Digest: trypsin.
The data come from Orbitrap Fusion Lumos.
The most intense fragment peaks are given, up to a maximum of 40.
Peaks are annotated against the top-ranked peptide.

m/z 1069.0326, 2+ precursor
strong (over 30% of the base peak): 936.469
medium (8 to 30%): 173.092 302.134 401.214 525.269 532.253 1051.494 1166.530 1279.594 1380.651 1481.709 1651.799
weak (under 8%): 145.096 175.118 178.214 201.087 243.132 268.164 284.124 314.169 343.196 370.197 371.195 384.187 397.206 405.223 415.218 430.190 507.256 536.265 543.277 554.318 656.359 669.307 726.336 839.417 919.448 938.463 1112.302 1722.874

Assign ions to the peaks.
175.118 -> y1 +R, 401.214 -> y3 +PE, 532.253 -> y4 +M, 669.307 -> y5 +H, 726.336 -> y6 +G, 839.417 -> y7 +L, 936.469 -> y8 +P, 1051.494 -> y9 +D, 1166.530 -> y10 +D, 1279.594 -> y11 +L, 1380.651 -> y12 +T, 1481.709 -> y13 +T, 1651.799 -> y15 +GI, 173.092 -> b2 +TA, 302.134 -> b3 +E, 415.218 -> b4 +L, 543.277 -> b6 +AG, 656.359 -> b7 +I, 384.187 -> y3-NH3, 919.448 -> y8-NH3, 284.124 -> b3-H2O, 397.206 -> b4-H2O, 525.269 -> b6-H2O, 145.096 -> a2, 201.087 -> AE internal, 243.132 -> EL internal, 268.164 -> PLG internal, 314.169 -> AEL internal, 343.196 -> AGIT internal, 405.223 -> PLGH internal, 536.265 -> PLGHM internal

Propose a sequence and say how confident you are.
- TAELAGITTLDDPLGHMPER (99%)

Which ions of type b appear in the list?
b2, b3, b4, b6 and b7.

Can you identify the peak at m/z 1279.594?
What appears at m/z 1279.594 is y11, namely the last 11 residues (LDDPLGHMPER), charge 1+.